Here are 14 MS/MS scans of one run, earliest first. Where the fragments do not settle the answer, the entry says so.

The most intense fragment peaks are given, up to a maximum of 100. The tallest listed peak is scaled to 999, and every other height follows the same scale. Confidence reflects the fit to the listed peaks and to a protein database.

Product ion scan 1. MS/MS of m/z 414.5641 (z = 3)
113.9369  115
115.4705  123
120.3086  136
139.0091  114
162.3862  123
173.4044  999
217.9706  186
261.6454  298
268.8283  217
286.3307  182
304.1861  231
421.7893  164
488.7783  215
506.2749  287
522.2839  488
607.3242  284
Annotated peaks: 506.2749 (y4); 607.3242 (y5); 522.2839 (b4); 261.6454 (b4 2+)
Peptide call: LRHDITAM[Oxidation]IR - 0.90
Modified residues: oxidation on M8; Calculated mass: 1240.6710 Da; Precursor mass error: -0.4 ppm; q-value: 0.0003; Neutral mass: 1240.670 Da

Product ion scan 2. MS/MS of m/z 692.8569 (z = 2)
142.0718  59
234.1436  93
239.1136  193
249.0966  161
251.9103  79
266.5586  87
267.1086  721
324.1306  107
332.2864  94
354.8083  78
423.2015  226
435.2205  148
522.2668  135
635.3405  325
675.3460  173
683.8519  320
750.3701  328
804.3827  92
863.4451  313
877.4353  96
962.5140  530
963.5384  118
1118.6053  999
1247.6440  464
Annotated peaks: 234.1436 (y2); 435.2205 (y4); 863.4451 (y8); 962.5140 (y9); 1118.6053 (y11); 1247.6440 (y12); 267.1086 (b2); 324.1306 (b3); 423.2015 (b4); 522.2668 (b5); 750.3701 (b7); 249.0966 (b2-H2O); 239.1136 (a2); 683.8519 (precursor-H2O 2+)
Peptide call: HEGVVIDSINSSK - 0.99
Modified residues: none; Calculated mass: 1383.6994 Da; Precursor mass error: -0.1 ppm; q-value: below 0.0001; Neutral mass: 1383.699 Da

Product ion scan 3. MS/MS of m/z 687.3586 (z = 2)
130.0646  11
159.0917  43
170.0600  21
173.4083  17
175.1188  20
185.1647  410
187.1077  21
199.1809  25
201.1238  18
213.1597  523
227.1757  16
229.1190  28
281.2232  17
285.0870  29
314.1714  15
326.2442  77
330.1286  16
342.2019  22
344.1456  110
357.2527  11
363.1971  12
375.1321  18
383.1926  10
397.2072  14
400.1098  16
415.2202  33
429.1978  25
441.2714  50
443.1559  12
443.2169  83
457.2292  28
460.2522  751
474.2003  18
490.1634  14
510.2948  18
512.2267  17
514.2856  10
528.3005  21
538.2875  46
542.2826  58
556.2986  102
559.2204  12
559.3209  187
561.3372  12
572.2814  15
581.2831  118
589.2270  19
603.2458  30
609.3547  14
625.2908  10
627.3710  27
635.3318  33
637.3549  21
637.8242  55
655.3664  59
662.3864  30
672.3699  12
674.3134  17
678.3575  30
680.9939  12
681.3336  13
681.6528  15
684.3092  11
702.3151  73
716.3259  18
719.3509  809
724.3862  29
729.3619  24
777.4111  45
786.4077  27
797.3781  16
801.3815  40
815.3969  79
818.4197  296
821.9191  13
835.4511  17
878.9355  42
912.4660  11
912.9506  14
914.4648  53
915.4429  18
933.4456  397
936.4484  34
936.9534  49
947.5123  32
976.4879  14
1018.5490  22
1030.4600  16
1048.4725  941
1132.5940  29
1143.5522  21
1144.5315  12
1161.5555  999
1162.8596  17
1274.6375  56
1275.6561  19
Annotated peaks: 175.1188 (y1); 363.1971 (y3); 460.2522 (y4); 559.3209 (y5); 719.3509 (y6); 818.4197 (y7); 933.4456 (y8); 1048.4725 (y9); 1161.5555 (y10); 581.2831 (y10 2+); 1274.6375 (y11); 637.8242 (y11 2+); 213.1597 (b2); 326.2442 (b3); 441.2714 (b4); 556.2986 (b5); 655.3664 (b6); 815.3969 (b7); 914.4648 (b8); 915.4429 (y8-H2O); 1030.4600 (y9-H2O); 1143.5522 (y10-H2O); 1144.5315 (y10-NH3); 572.2814 (y10-H2O 2+); 538.2875 (b5-H2O); 637.3549 (b6-H2O); 185.1647 (a2); 528.3005 (a5); 627.3710 (a6); 678.3575 (precursor-H2O 2+); 199.1809 (internal-LL-CO); 201.1238 (internal-LD-CO); 227.1757 (internal-LL); 229.1190 (internal-LD); 330.1286 (internal-DDV); 342.2019 (internal-LLD); 344.1456 (internal-LDD); 375.1321 (internal-DVC[Carbamidomethyl]); 443.2169 (internal-LDDV); 457.2292 (internal-LLDD); 474.2003 (internal-DVC[Carbamidomethyl]V); 490.1634 (internal-DDVC[Carbamidomethyl])
Peptide call: VLLDDVC[Carbamidomethyl]VPTSR - 0.99
Modified residues: carbamidomethylation on C7; Calculated mass: 1372.7021 Da; Precursor mass error: +0.4 ppm; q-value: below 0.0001; Neutral mass: 1372.703 Da
Likely interfering peptide: WDDALGMHNAGIDTSTVVR, charge 3, m/z 686.66; its peaks: 561.3372 (y5); 662.3864 (y6); 777.4111 (y7); 947.5123 (y9); 1018.5490 (y10); 1132.5940 (y11)

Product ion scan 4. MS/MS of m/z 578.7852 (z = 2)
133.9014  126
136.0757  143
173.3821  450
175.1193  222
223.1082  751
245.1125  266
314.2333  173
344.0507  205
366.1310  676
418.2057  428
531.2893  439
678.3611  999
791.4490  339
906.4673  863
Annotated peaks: 175.1193 (y1); 418.2057 (y4); 531.2893 (y5); 678.3611 (y6); 791.4490 (y7); 906.4673 (y8); 366.1310 (b3); 223.1082 (a2); 136.0757 (immonium Y)
Peptide call: SYDIFIGADR - 0.99
Modified residues: none; Calculated mass: 1155.5560 Da; Precursor mass error: -0.2 ppm; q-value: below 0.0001; Neutral mass: 1155.556 Da

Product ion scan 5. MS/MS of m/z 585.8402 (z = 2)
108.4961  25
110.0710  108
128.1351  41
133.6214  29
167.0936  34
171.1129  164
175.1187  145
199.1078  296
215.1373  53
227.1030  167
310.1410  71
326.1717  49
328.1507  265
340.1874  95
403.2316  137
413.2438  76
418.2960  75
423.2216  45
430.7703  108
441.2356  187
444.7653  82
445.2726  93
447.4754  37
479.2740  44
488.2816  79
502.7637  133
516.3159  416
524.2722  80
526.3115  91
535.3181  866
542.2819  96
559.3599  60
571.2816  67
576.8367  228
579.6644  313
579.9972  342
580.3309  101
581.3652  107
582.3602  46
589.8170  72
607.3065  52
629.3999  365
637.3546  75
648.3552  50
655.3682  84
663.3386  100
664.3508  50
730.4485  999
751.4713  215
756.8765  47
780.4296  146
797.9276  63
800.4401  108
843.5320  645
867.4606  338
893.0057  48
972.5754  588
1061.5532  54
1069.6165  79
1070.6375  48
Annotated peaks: 175.1187 (y1); 403.2316 (y3); 516.3159 (y4); 629.3999 (y5); 730.4485 (y6); 843.5320 (y7); 972.5754 (y8); 535.3181 (y9 2+); 199.1078 (b2); 328.1507 (b3); 441.2356 (b4); 542.2819 (b5); 655.3682 (b6); 526.3115 (y9-H2O 2+); 310.1410 (b3-H2O); 423.2216 (b4-H2O); 524.2722 (b5-H2O); 637.3546 (b6-H2O); 171.1129 (a2); 413.2438 (a4); 576.8367 (precursor-H2O 2+); 215.1373 (internal-LT); 227.1030 (internal-PE); 340.1874 (internal-PEL)
Peptide call: TPELTIILDR - 0.99
Modified residues: none; Calculated mass: 1169.6656 Da; Precursor mass error: +0.2 ppm; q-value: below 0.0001; Neutral mass: 1169.666 Da

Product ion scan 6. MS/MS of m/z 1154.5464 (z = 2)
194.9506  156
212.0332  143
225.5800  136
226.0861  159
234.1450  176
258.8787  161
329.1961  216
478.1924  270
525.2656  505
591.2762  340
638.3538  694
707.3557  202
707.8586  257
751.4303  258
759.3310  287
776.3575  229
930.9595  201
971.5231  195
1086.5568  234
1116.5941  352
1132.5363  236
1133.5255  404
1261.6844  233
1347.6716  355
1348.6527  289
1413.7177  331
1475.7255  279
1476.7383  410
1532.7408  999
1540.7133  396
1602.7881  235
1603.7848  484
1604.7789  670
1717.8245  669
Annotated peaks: 234.1450 (y2); 525.2656 (y4); 638.3538 (y5); 751.4303 (y6); 971.5231 (y8); 1086.5568 (y9); 1347.6716 (y11); 1475.7255 (y13); 1532.7408 (y14); 1603.7848 (y15); 1717.8245 (y16); 478.1924 (b4); 591.2762 (b5); 776.3575 (b7); 759.3310 (b7-NH3); 1476.7383 (y13 isotope); 1604.7789 (y15 isotope)
Peptide call: AYENLNAGGANFDGYILYQSK - 0.99
Modified residues: none; Calculated mass: 2307.0808 Da; Precursor mass error: -1.1 ppm; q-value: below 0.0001; Neutral mass: 2307.078 Da

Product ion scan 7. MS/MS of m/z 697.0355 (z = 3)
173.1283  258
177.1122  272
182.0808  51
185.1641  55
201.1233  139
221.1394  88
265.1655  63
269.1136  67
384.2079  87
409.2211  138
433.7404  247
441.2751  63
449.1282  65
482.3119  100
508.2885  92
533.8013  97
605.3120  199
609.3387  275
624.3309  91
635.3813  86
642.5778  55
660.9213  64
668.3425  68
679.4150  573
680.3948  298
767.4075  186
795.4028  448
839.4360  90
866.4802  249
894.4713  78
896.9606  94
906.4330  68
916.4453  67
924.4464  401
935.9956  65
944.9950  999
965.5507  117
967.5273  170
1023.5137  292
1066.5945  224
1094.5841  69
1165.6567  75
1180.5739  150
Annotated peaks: 409.2211 (y3); 508.2885 (y4); 609.3387 (y5); 795.4028 (y7); 924.4464 (y8); 1023.5137 (y9); 944.9950 (y17 2+); 201.1233 (b2); 967.5273 (b9); 1066.5945 (b10); 533.8013 (b10 2+); 1165.6567 (b11); 906.4330 (y8-H2O); 935.9956 (y17-H2O 2+); 173.1283 (a2); 668.3425 (internal-PGERVE)
Peptide call: SLPGERVEVVVEDATVSFR - 0.90
Modified residues: none; Calculated mass: 2088.0851 Da; Precursor mass error: -0.2 ppm; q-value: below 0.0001; Neutral mass: 2088.085 Da

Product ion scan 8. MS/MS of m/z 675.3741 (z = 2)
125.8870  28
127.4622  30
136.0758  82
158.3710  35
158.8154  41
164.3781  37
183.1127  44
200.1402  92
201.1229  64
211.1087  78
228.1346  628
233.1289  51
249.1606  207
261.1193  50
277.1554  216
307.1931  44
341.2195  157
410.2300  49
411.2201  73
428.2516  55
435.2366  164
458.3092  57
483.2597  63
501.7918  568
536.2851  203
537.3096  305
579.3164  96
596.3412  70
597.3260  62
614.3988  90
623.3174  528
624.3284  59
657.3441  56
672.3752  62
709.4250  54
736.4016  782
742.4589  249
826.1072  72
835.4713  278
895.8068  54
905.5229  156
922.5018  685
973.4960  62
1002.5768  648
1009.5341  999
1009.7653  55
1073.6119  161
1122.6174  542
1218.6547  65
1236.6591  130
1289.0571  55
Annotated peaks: 435.2366 (y3); 536.2851 (y4); 623.3174 (y5); 736.4016 (y6); 835.4713 (y7); 922.5018 (y8); 1009.5341 (y9); 1122.6174 (y10); 1236.6591 (y11); 228.1346 (b2); 341.2195 (b3); 428.2516 (b4); 1218.6547 (y11-H2O); 211.1087 (b2-NH3); 596.3412 (b6-H2O); 597.3260 (b6-NH3); 709.4250 (b7-H2O); 200.1402 (a2); 183.1127 (internal-LS-H2O); 201.1229 (internal-LS); 136.0758 (immonium Y)
Peptide call: LNLSSVLSTPYR - 0.99
Modified residues: none; Calculated mass: 1348.7351 Da; Precursor mass error: -1.0 ppm; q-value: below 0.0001; Neutral mass: 1348.734 Da

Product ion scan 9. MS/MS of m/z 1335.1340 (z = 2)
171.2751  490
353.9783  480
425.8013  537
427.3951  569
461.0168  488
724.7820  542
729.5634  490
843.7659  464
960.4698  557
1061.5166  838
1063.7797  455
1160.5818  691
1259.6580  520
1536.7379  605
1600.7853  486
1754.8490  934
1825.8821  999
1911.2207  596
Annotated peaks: 960.4698 (y8); 1061.5166 (y9); 1160.5818 (y10); 1259.6580 (y11); 1536.7379 (y13); 1754.8490 (y15); 1825.8821 (y16)
Peptide call: AEQLSDSIAAM[Oxidation]NYVVTDELDAELR - 0.90
Modified residues: oxidation on M11; Calculated mass: 2668.2538 Da; Precursor mass error: -0.1 ppm; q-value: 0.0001; Neutral mass: 2668.253 Da

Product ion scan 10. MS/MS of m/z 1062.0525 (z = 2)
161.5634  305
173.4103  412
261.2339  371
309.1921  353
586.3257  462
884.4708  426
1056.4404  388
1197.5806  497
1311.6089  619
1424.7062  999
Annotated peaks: 1197.5806 (y11); 1311.6089 (y12); 1424.7062 (y13); 586.3257 (b6)
Peptide call: GISSQLILNGEQVEESLIHG - 0.60
Neutral mass: 2122.090 Da

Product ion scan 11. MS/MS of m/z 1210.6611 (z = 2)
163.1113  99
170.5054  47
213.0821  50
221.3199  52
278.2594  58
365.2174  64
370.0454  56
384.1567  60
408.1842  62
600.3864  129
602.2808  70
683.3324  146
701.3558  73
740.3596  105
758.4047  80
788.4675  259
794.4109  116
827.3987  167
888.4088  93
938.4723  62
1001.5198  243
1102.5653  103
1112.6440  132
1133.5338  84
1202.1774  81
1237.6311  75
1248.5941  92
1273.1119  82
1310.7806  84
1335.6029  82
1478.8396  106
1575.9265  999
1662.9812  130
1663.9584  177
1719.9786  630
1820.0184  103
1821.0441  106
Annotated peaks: 600.3864 (y5); 1112.6440 (y10); 1310.7806 (y12); 1575.9265 (y15); 788.4675 (y15 2+); 1662.9812 (y16); 1719.9786 (y17); 602.2808 (b7); 701.3558 (b8); 683.3324 (b8-H2O); 740.3596 (b9-H2O); 827.3987 (b10-H2O); 365.2174 (internal-PPAV)
Peptide call: GVGESATVGSPPAVVNAVLDALQIR - 0.90
Modified residues: none; Calculated mass: 2419.3071 Da; Precursor mass error: +0.2 ppm; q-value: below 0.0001; Neutral mass: 2419.308 Da

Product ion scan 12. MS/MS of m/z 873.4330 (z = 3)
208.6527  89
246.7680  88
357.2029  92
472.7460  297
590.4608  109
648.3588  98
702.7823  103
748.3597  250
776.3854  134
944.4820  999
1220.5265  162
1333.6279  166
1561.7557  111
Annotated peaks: 748.3597 (y7); 944.4820 (y9); 472.7460 (y9 2+); 776.3854 (b7); 1220.5265 (b11); 1333.6279 (b12)
Peptide call: GAYELLEDAEEILDLPVGATTQDR - 0.90
Modified residues: none; Calculated mass: 2617.2759 Da; Precursor mass error: +0.5 ppm; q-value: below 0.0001; Neutral mass: 2617.277 Da

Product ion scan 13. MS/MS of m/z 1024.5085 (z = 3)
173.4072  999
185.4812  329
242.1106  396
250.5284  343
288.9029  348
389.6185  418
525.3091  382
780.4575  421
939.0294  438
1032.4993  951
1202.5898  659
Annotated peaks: 1032.4993 (y9); 1202.5898 (y11); 780.4575 (b8)
Peptide call: VNPGSVILSGVM[Oxidation]M[Oxidation]FEYLGLQDVADDITR - 0.60
Neutral mass: 3070.504 Da

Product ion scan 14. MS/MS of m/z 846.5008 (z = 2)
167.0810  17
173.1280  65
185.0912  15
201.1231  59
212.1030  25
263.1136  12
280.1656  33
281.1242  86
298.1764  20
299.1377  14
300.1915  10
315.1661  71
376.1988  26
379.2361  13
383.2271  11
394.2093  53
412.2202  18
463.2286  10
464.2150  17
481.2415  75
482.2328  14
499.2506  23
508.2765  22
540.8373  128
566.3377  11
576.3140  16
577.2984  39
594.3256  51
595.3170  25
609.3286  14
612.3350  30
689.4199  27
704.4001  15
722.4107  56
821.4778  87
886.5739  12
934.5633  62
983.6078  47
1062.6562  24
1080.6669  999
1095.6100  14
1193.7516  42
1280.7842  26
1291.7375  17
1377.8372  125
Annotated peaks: 983.6078 (y9); 1080.6669 (y10); 540.8373 (y10 2+); 1193.7516 (y11); 1280.7842 (y12); 1377.8372 (y13); 689.4199 (y13 2+); 201.1231 (b2); 315.1661 (b3); 412.2202 (b4); 499.2506 (b5); 612.3350 (b6); 1062.6562 (y10-H2O); 394.2093 (b4-H2O); 481.2415 (b5-H2O); 594.3256 (b6-H2O); 173.1280 (a2); 167.0810 (internal-PS-H2O); 185.0912 (internal-PS); 212.1030 (internal-NP); 280.1656 (internal-PSI-H2O); 281.1242 (internal-NPS-H2O); 298.1764 (internal-PSI); 299.1377 (internal-NPS); 379.2361 (internal-IPPA); 508.2765 (internal-PPALE); 609.3286 (internal-PPALET)
Peptide call: SINPSIPPALETIVLK - 0.90
Modified residues: none; Calculated mass: 1690.9869 Da; Precursor mass error: +0.1 ppm; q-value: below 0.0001; Neutral mass: 1690.987 Da

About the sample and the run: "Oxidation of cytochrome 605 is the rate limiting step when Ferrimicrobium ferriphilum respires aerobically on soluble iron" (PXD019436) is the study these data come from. The sample was taken from Ferrimicrobium acidiphilum DSM 19497. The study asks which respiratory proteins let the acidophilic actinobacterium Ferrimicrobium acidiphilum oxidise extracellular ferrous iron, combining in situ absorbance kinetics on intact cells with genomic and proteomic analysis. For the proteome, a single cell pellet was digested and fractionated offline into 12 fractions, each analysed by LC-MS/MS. Sample details: strain: DSM 19497; material: cells. Protease for the digest: trypsin. Instrument and fragmentation method: Orbitrap Fusion, HCD.